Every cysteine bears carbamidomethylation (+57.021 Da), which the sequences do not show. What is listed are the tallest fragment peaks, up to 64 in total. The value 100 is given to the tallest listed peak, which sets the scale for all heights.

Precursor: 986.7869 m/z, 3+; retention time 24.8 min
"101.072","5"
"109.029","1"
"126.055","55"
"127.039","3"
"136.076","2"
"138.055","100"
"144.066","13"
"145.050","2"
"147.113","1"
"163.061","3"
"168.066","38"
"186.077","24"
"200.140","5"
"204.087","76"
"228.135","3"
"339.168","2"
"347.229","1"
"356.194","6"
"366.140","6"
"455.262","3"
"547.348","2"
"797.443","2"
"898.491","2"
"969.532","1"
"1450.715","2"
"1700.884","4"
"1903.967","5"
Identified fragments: 101.072 [imm. Q]; 136.076 [imm. Y]; 138.055 [oxonium HexNAc fragment]; 144.066 [oxonium HexNAc fragment]; 147.113 [y1]; 168.066 [oxonium HexNAc-2H2O]; 186.077 [oxonium HexNAc-H2O]; 200.140 [a2]; 204.087 [oxonium HexNAc]; 228.135 [b2]; 339.168 [b3-NH3]; 347.229 [y3]; 356.194 [b3]; 366.140 [oxonium HexHexNAc]; 455.262 [b4]; 547.348 [y5]; 797.443 [y7]; 898.491 [y8]; 969.532 [y9]; 1700.884 [Y0]; 1903.967 [Y1]
ID: NLQVYN[+1257.4494]ATSYSLTVK
Confidence: 0.90
Chemical formula: C124H200N22O60
Mass error: +3.8 ppm
Matched intensity: 82%
Protein: Collagen alpha-1(XII) chain (COL12A1, A0A3Q2HPX3)
Neutral mass: 2957.339 Da

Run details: The specimen is from Equus caballus. Recorded for this sample: material: superficial digital flexor tendon fascicles; time: foetus (6-9 months gestation). The proteins were cleaved with trypsin. The peptides were measured on Q Exactive.